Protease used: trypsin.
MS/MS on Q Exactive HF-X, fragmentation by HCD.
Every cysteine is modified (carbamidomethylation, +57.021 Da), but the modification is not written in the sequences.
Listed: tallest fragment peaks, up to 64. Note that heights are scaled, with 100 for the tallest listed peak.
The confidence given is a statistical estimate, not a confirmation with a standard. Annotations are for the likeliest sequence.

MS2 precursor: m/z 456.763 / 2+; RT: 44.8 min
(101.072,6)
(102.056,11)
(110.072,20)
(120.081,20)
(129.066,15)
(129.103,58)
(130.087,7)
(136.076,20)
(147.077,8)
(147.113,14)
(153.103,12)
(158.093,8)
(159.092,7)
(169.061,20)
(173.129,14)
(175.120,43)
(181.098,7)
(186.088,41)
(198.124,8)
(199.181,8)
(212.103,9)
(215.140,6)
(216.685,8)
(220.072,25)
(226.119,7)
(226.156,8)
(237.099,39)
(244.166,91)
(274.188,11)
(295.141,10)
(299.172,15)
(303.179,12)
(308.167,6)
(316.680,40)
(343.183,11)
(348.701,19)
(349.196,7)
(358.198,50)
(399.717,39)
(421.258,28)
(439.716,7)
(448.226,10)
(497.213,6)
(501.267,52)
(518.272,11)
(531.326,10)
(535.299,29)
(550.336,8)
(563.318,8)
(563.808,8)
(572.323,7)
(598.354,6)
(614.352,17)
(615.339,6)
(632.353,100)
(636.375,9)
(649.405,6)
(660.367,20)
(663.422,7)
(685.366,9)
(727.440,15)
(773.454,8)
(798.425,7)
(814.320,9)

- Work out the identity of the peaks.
  immonium Q at 101.072, immonium E at 102.056, y1-H2O at 129.103, y1-NH3 at 130.087, y1 at 147.113, a2 at 158.093, b2-NH3 at 169.061, b2 at 186.088, b3 at 299.172, y4 at 501.267, y5 at 614.352, y6 at 727.440

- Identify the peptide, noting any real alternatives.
  GQLLPQEK
Confidence in the match: confident
Other candidates: none
Probably co-isolated: VKQELLEEVRK [z=3] - y4 at 531.326, b5 at 598.354, y5 at 660.367, y6 at 773.454